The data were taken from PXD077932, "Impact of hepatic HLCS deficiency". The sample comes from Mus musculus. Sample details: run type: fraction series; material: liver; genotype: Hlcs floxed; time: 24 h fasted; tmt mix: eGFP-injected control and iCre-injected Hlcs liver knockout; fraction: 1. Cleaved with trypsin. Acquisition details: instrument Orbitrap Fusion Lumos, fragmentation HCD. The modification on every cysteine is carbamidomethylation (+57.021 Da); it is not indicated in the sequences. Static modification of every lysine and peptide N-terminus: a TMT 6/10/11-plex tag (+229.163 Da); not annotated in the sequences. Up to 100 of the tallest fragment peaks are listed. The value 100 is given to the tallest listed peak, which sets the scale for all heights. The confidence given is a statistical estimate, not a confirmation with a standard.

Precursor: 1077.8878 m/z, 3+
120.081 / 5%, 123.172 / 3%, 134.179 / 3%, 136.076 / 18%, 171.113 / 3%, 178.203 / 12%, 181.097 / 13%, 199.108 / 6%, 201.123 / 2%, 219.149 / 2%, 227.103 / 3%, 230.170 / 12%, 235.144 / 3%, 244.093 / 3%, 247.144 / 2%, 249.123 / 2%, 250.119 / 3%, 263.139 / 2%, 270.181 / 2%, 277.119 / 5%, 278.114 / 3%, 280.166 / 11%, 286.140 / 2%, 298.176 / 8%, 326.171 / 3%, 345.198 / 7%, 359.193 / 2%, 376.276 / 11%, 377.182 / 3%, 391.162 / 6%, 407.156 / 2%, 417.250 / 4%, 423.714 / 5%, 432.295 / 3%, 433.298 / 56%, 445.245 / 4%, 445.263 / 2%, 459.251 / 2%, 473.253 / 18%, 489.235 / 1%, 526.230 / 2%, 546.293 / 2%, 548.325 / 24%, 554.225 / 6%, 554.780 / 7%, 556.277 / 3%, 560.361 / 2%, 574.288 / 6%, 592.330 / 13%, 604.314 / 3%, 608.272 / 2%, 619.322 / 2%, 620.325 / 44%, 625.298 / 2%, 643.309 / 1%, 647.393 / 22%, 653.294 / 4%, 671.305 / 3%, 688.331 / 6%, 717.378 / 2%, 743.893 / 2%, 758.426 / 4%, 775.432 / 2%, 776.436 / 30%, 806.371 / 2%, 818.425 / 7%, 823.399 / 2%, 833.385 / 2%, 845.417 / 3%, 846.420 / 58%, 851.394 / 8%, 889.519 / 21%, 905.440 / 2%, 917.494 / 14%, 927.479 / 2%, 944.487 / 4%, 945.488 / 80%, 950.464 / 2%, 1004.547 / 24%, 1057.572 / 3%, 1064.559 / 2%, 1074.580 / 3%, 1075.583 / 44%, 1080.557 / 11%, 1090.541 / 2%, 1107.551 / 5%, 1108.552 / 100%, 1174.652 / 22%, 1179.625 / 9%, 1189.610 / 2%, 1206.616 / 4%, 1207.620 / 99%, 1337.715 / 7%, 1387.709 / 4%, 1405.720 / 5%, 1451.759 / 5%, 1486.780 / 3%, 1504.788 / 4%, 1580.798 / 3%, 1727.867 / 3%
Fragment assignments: 376.276 y1, 433.298 y2, 548.325 y3, 647.393 y4, 776.436 y5, 889.519 y6, 445.263 y6²⁺, 1004.547 y7, 1075.583 y8, 1174.652 y9, 1337.715 y10, 1451.759 y11, 1580.798 y12, 1727.867 y13, 345.198 b1, 473.253 b2, 620.325 b3, 717.378 b4, 846.420 b5, 945.488 b6, 1108.552 b7, 1207.620 b8, 1405.720 b10, 1504.788 b11, 758.426 y5-H2O, 1057.572 y8-H2O, 927.479 b6-H2O, 1090.541 b7-H2O, 1189.610 b8-H2O, 1387.709 b10-H2O, 1486.780 b11-H2O, 592.330 a3, 818.425 a5, 917.494 a6, 1080.557 a7, 1179.625 a8, 171.113 internal-VA, 181.097 internal-PT-H2O, 199.108 internal-PT, 201.123 internal-TV, 219.149 internal-VF-CO, 227.103 internal-PE, 235.144 internal-VY-CO, 244.093 internal-EN, 247.144 internal-VF, 249.123 internal-FE-CO, 250.119 internal-NY-CO, 263.139 internal-VY, 277.119 internal-FE, 278.114 internal-NY, 280.166 internal-VPT-H2O, 286.140 internal-VAD, 298.176 internal-VPT, 326.171 internal-PEV, 377.182 internal-NYV, 391.162 internal-FEN, 407.156 internal-ENY, 445.245 internal-PTVF, 489.235 internal-PEVY, 554.225 internal-FENY, 574.288 internal-PTVFE, 688.331 internal-PTVFEN, 120.081 F immonium, 136.076 Y immonium, 230.170 whole tag
Best candidate: DQFPEVYVPTVFENYVADIEVDGK
Conf.: confident
Alternative assignments: nothing close
Mods: only the fixed ones | Elemental formula: C144[13C]8H225N29[15N]2O46 | Explained intensity: 89% | Precursor neutral mass: 3230.642 Da